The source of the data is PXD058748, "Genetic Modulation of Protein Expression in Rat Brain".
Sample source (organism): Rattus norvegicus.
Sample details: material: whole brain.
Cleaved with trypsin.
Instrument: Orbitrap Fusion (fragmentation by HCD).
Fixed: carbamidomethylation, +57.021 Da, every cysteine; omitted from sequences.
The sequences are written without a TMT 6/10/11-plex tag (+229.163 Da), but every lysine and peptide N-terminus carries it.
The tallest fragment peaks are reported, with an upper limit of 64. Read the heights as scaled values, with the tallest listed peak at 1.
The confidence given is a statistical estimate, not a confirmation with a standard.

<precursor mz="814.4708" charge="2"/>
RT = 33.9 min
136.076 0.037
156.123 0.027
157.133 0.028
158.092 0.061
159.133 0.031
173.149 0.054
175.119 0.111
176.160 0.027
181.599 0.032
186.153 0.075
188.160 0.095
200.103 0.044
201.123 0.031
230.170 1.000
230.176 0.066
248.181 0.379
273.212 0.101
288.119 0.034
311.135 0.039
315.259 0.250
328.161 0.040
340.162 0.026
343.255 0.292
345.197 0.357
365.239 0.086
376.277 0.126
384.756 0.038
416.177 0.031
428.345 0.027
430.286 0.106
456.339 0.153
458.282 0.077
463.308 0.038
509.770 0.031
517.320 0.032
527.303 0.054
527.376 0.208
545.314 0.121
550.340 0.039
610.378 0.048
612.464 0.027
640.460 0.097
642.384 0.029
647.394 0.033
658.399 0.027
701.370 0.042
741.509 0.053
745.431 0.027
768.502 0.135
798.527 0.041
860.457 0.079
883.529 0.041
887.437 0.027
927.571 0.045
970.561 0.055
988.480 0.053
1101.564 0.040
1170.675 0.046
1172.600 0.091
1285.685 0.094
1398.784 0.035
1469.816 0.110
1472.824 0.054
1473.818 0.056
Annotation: y1 +R at 175.119, y6 at 701.370, y8 +GE at 887.437, y9 +T at 988.480, y10 +I at 1101.564, y11 +A at 1172.600, y12 +L at 1285.685, b1 +L at 343.255, b2 +L at 456.339, b3 +A at 527.376, b4 +I at 640.460, b5 +T at 741.509, b6 +G at 798.527, b7 +E at 927.571, y1-17 at 158.092, a1 at 315.259, a2 at 428.345, a4 at 612.464, int(TGE) at 288.119, int(QAQ) at 328.161, int(TGEQ) at 416.177, tag ion at 230.170
Likeliest peptide: LLAITGEQAQQAR (0.99)
Modifications: only the fixed ones | Calculated mass: 1626.9256 Da | Precursor error: +0.9 ppm | Intensity explained: 49% | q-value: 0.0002 | Protein's organism: Rattus norvegicus | Observed mass: 1626.927 Da